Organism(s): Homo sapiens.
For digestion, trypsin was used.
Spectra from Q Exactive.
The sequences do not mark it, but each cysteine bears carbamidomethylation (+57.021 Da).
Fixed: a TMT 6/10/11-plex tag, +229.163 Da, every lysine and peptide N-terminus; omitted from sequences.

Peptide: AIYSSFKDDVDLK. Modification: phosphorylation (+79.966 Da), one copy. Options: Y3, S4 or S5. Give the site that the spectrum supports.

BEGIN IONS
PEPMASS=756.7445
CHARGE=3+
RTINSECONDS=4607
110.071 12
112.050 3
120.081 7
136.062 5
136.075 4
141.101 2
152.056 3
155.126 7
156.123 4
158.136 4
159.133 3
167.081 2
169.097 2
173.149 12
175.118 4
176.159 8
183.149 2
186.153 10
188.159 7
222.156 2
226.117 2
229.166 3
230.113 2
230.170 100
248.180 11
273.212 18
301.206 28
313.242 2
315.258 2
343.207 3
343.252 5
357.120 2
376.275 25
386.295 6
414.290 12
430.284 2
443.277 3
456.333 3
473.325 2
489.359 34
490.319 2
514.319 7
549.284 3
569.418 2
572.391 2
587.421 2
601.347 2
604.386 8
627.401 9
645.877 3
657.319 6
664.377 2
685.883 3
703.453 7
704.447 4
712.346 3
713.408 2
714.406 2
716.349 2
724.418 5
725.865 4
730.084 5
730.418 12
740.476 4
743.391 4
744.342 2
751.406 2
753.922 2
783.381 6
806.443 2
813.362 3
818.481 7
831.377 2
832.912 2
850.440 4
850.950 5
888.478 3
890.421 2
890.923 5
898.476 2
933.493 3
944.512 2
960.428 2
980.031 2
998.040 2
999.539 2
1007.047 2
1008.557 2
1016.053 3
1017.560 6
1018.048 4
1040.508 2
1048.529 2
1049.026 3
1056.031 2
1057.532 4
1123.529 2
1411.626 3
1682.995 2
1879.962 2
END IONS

Checked against b3 at 657.319 and y10++ at 806.443: Y3 fits, no fit for S4. Judged by b3 at 657.319, b4 at 744.342 and y10++ at 806.443, the fit is to Y3 and not to S5. Site assignment: Y3 (AIY[+79.9663]SSFKDDVDLK).

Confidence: 99%
Ion assignments:
imm(F)	120.08
imm(Y)	136.08
whole tag	230.17
a1	273.21
b1	301.21
y1	376.28
a2	386.30
b2	414.29
y2	489.36
y3	604.39
y7++	645.88
b3	657.32
y4	703.45
a4	716.35
b8++	725.87
b4	744.34
y9-H2O++	753.92
b9++	783.38
y10++	806.44
b5-H2O	813.36
y5	818.48
b5	831.38
b10++	832.91
b11++	890.42
b11++ isotope	890.92
y6	933.49
b6-H2O	960.43